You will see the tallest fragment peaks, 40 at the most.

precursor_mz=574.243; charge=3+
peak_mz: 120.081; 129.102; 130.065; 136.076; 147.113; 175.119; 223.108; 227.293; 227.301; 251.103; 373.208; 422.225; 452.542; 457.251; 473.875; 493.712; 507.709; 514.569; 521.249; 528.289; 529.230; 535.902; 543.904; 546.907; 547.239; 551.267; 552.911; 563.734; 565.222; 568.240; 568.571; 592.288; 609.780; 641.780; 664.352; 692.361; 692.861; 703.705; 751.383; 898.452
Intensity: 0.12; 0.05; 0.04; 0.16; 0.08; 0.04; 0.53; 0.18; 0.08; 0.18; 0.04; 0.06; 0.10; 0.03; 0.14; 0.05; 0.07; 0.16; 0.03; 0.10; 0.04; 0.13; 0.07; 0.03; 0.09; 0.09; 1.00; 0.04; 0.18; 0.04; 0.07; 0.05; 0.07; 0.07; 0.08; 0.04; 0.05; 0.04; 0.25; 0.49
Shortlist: {"DWHGVPGQVDAAM[+15.9949]AGR, carrying a calcium ion in place of two protons (+37.947 Da) at an undetermined site": 0.40}
Fragment annotation:
- y(1), 175.119
- y(5)-64, 457.251
- y(14)^3, 473.875
- y(5), 521.249
- y(6)-64, 528.289
- y(15)^3, 535.902
- precursor-64^3, 552.911
- y(11)^2, 563.734
- b(10)^2, 565.222
- precursor-18^3, 568.240
- precursor-17^3, 568.571
- y(6), 592.288
- y(13)-64^2, 609.780
- y(13)^2, 641.780

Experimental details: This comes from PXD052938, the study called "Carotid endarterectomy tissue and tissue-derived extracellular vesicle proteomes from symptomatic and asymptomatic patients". The biological material was derived from Homo sapiens. Digestion was done with trypsin. Acquisition: HCD on Orbitrap Exploris 480.